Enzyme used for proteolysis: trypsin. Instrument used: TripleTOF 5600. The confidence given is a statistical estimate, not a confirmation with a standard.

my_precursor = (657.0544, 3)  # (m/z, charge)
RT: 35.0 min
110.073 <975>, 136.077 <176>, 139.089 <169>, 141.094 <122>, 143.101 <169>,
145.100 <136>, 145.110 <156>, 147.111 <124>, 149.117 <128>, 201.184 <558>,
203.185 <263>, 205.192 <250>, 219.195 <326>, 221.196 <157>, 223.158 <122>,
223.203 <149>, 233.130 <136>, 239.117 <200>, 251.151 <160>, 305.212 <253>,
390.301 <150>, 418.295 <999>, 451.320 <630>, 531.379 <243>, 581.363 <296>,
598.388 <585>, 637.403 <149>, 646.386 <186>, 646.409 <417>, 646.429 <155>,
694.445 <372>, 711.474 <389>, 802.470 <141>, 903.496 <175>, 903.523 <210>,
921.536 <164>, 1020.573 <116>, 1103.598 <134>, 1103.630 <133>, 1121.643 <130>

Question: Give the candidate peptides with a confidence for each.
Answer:
1. (+304.21)-LLDSSTVTHLFK(+304.21) (high, 99%)

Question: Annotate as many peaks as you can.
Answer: 418.295 [b1]; 110.073 [imm(H)]; 451.320 [y1]; 598.388 [y2]; 646.409 [b3]; 711.474 [y3]; 694.445 [y3-NH3]; 581.363 [y2-NH3]; 305.212 [tag ion]; 531.379 [b2]; 903.496 [b6-H2O]; 921.536 [b6]; 251.151 [internal HL]; 390.301 [a1]; 802.470 [b5-H2O]; 1103.630 [b8-H2O]; 1121.643 [b8]; 1020.573 [b7]

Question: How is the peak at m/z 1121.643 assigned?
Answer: The ion b8 accounts for m/z 1121.643: the first 8 residues (LLDSSTVT), charge 1+.

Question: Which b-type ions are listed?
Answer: b1, b2, b3, b6, b7 and b8.